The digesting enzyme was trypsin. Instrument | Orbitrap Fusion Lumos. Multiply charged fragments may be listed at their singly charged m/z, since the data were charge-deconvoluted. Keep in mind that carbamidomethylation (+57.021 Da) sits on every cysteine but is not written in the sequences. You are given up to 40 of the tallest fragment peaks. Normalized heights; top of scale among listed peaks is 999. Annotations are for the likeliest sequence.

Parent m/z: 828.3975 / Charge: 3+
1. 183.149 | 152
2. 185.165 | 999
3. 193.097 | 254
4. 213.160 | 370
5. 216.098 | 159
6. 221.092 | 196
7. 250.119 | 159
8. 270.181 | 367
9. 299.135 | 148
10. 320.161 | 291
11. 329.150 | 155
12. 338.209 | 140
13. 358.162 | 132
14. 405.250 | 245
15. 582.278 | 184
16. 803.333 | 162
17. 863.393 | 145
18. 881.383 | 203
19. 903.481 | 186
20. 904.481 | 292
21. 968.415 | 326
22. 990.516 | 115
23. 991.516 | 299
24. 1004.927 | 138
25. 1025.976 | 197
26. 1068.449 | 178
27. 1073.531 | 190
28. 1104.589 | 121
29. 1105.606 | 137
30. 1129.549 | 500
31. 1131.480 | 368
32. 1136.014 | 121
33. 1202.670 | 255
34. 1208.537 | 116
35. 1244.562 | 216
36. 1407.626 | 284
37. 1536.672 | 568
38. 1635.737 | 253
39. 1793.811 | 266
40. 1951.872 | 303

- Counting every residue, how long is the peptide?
  22 residues in total.

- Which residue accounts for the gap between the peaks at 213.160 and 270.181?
  A difference of 57.021 is observed; it matches glycine (G), residue mass 57.021.

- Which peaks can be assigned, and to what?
  329.150 -> y2 +FY; 881.383 -> y7; 968.415 -> y8 +S; 1131.480 -> y9 +Y; 1244.562 -> y10 +L; 1407.626 -> y11 +Y; 1536.672 -> y12 +E; 1635.737 -> y13 +V; 1793.811 -> y15 +GT; 1951.872 -> y17 +SA; 1025.976 -> y18^2+ +V; 1136.014 -> y20^2+ +GY; 213.160 -> b2 +LV; 270.181 -> b3 +G; 185.165 -> a2; 193.097 -> internal GY-CO; 216.098 -> internal SAG; 221.092 -> internal GY; 320.161 -> internal VGY

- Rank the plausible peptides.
  LVGYVSAGTVEYLYSHDDGKFY (99%)

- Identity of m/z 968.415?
  At m/z 968.415 the ion is y8, which denotes the last 8 residues (SHDDGKFY), charge 1+.